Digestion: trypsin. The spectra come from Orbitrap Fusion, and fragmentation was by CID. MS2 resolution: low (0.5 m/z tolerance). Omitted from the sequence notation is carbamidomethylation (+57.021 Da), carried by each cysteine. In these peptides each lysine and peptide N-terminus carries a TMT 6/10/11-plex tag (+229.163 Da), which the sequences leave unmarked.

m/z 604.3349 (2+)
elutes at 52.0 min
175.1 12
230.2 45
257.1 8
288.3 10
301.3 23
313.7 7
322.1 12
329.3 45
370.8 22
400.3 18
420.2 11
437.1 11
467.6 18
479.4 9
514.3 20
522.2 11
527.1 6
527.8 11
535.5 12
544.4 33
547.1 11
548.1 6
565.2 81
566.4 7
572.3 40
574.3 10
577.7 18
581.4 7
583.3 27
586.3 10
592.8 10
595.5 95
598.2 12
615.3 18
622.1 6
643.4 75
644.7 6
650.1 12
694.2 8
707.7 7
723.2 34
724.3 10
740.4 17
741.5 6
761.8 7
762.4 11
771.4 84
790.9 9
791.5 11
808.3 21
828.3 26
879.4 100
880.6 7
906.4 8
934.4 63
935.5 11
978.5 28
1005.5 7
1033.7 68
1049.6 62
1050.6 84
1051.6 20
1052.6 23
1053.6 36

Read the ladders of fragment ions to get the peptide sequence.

The precursor ion at m/z 604.3349 carries charge 2+, so its neutral mass is 1206.655 Da.

y-ion series, C-terminus onward, starting at 19.018 (water plus a proton):
y1 175.1: +156.1 = R
y3 437.1: +262.0 = possibly D + F, or D + M(+15.99), or M + M, or V + Y
y4 565.2: +128.1 = Q
y5 694.2: +129.0 = E
y6 808.3: +114.1 = N
y7 879.4: +71.1 = A
Remainder from the last y ion to MH+: 328.3 = V with the terminal +229.16

b series read N-terminus first; origin at a proton (1.007):
b1 329.3: +328.3 = V with the terminal +229.16
b2 400.3: +71.0 = A
b3 514.3: +114.0 = N
b4 643.4: +129.1 = E
b5 771.4: +128.0 = Q
b6 934.4: +163.0 = Y
Last b ion to whole peptide (MH+, less water): 255.3 = possibly R + V

The complement of y 175.1 lies 99.2 from b 934.4: V

Answer: the peptide is VANEQYVR, with calculated mass 1206.656 Da.

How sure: 99%
Peak annotations:
175.1	y(1)
257.1	y(2)-NH3
301.3	a(1)
329.3	b(1)
400.3	b(2)
420.2	y(3)-NH3
437.1	y(3)
514.3	b(3)
565.2	y(4)
566.4	y(4) isotope
595.5	p-H2O++
615.3	a(4)
643.4	b(4)
694.2	y(5)
771.4	b(5)
808.3	y(6)
879.4	y(7)
906.4	a(6)
934.4	b(6)
935.5	b(6) isotope
1005.5	a(7)